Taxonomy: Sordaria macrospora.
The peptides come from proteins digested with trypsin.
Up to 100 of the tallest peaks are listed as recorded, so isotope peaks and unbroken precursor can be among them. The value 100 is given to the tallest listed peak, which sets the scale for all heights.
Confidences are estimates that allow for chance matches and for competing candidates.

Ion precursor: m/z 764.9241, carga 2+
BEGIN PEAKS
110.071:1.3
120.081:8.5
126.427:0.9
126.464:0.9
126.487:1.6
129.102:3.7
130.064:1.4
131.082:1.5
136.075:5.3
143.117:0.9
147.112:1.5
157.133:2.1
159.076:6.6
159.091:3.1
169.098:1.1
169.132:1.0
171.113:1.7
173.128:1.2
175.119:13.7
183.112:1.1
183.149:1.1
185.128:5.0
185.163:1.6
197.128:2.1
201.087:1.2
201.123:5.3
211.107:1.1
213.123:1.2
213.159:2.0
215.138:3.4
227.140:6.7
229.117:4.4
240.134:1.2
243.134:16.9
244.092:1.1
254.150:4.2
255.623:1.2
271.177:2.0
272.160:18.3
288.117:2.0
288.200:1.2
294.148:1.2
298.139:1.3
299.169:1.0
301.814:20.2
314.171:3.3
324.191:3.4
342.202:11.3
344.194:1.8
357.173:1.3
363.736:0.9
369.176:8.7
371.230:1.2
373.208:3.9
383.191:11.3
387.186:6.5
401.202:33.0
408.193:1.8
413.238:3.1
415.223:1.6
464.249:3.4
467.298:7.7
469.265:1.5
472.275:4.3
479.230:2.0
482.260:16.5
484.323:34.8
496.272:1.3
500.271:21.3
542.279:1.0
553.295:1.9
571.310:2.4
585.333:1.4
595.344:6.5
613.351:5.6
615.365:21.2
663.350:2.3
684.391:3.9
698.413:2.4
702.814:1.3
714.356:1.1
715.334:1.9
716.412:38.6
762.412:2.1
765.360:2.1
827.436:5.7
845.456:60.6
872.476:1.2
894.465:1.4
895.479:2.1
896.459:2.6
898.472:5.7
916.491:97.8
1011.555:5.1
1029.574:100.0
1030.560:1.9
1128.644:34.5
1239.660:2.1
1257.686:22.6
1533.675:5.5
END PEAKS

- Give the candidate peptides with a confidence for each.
  SAIEVLAETMPVLR - 0.99

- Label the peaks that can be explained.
  131.082 -> a2, 157.133 -> int AI-CO, 159.076 -> b2, 169.132 -> int PV-CO, 175.119 -> y1, 185.128 -> int AI, 185.163 -> int VL-CO, 197.128 -> int PV, 201.087 -> int AE, 201.123 -> int EV-CO, 211.107 -> int EV-H2O, 213.159 -> int VL, 215.138 -> int IE-CO, 229.117 -> int EV, 243.134 -> int IE, 254.150 -> b3-H2O, 271.177 -> y2-NH3, 272.160 -> b3, 288.200 -> y2, 314.171 -> int AIE, 324.191 -> int IEV-H2O, 342.202 -> int IEV, 373.208 -> a4, 383.191 -> b4-H2O, 401.202 -> b4, 413.238 -> int AIEV, 467.298 -> y4-NH3, 472.275 -> a5, 482.260 -> b5-H2O, 484.323 -> y4, 500.271 -> b5, 595.344 -> b6-H2O, 613.351 -> b6, 615.365 -> y5, 684.391 -> b7, 716.412 -> y6, 827.436 -> y7-H2O, 845.456 -> y7, 898.472 -> y8-H2O, 916.491 -> y8, 1011.555 -> y9-H2O, 1029.574 -> y9, 1128.644 -> y10, 1257.686 -> y11
Probable second peptide in the scan: HAGIKEEDVDFYEINEAFSVVALANM[Oxidation]K [z=4] - 147.112 -> y1, 294.148 -> y2, 408.193 -> y3, 479.230 -> y4, 663.350 -> y6, 762.412 -> y7, 1533.675 -> b13